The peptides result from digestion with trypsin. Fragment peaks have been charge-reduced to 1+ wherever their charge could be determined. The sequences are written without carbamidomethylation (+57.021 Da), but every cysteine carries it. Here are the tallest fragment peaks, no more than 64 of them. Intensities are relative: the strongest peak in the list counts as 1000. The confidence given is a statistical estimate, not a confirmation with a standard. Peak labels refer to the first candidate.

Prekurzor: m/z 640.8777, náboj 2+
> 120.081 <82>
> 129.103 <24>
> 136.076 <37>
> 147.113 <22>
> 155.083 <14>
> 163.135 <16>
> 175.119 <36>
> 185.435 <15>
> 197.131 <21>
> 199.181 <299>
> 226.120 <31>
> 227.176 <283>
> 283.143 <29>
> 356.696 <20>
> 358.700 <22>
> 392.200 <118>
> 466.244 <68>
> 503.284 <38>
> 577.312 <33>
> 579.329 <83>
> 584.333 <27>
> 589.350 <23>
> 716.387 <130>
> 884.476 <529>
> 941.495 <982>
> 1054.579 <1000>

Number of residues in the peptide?
11 amino acid residues.

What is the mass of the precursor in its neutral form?
Mass (neutral) 1279.741 Da, computed as (m/z − 1.00728) × 2.

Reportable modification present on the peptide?
No reportable modification.

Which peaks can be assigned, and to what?
1054.58: y9; 941.50: y8; 884.48: y7; 199.18: a2; 227.18: b2; 716.39: y5; 579.33: y4; 466.24: y3; 136.08: imm(Y); 175.12: y1; 226.12: GPA internal; 584.33: y10²⁺; 358.70: y5²⁺; 155.08: GP internal

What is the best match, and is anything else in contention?
LILGPAHLYQR, very high

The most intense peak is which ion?
Assignment for m/z 1054.579: y9, i.e. the last 9 residues (LGPAHLYQR), charge 1+.